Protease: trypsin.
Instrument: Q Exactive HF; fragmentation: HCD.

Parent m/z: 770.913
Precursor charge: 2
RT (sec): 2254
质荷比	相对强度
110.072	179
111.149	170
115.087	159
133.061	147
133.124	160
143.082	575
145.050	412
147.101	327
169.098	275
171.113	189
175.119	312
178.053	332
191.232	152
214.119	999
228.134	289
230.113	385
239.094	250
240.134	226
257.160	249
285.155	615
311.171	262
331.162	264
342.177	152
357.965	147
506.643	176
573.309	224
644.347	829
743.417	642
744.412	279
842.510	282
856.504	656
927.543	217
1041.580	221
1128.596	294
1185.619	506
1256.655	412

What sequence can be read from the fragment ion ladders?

Precursor neutral mass is 1539.811 Da (m/z 770.913, charge state 2+).

y ladder, read from the C-terminal end, beginning with water plus a proton (19.018):
y1 175.119: +156.101 = R
y? 573.309: +398.190 = a gap, left open
y? 644.347: +71.038 = A
y? 743.417: +99.070 = V
y? 856.504: +113.087 = L/I
y? 927.543: +71.039 = A
y? 1041.580: +114.037 = N
y? 1185.619: +144.039 = a gap that could be G + S
From the last y ion to the intact peptide (MH+): 355.20 = a gap, left open

The b ladder begins at 1.007 (a proton) and is read from the N-terminus:
b2 143.082: +142.075 = possibly A + A
b3 214.119: +71.037 = A
b4 285.155: +71.036 = A

Joining the ladders at b 285.155 and y 1185.619: 71.05 = A

From these steps alone: <142.075>AAA<144.039>NALVA<398.190>R. Read L as L or I.

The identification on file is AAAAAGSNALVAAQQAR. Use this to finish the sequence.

Gap 142.075 -> AA (142.074)
Gap 144.039 -> GS (144.053)
Gap 398.190 -> AQQA (398.191)
Whole peptide: calculated 1539.812 Da, measured 1539.811.

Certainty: 99%
Peak annotations:
115.087 a2
143.082 b2
171.113 int(VA)
175.119 y1
214.119 b3
257.160 a4
285.155 b4
573.309 y5
644.347 y6
743.417 y7
856.504 y8
927.543 y9
1041.580 y10
1185.619 y12